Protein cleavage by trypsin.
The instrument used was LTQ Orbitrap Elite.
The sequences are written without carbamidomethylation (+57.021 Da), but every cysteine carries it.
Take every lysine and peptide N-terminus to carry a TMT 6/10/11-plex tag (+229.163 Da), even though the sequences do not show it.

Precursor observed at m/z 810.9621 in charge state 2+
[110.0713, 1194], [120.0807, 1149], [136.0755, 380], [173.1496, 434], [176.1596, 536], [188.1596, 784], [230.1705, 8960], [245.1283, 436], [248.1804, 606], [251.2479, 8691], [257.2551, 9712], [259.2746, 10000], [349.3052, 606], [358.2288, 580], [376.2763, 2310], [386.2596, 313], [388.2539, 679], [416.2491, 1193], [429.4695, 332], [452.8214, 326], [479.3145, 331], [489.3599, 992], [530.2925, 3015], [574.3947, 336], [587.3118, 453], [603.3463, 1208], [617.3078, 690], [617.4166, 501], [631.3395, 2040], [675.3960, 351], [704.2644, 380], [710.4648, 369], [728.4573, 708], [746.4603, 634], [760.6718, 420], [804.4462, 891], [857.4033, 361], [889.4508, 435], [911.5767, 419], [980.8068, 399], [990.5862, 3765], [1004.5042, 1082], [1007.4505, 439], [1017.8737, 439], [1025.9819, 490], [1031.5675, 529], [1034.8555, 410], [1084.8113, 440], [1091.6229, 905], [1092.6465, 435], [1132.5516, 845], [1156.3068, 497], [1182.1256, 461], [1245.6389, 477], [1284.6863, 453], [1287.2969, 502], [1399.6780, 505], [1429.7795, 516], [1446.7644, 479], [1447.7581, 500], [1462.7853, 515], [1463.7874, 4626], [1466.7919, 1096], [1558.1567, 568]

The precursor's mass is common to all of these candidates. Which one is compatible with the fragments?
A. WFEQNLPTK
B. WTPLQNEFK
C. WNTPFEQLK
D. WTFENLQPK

Answer: C
Match counts for b and y ions: 4 for A, 4 for B, 13 for C and 4 for D.

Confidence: secure, 99%
What each peak is: 120.0807 immonium F; 230.1705 cleaved tag; 376.2763 y1; 388.2539 a1; 416.2491 b1; 489.3599 y2; 530.2925 b2; 603.3463 y8^2; 617.4166 y3; 631.3395 b3; 728.4573 y4-18; 746.4603 y4; 990.5862 y6; 1004.5042 b6; 1091.6229 y7; 1132.5516 b7; 1245.6389 b8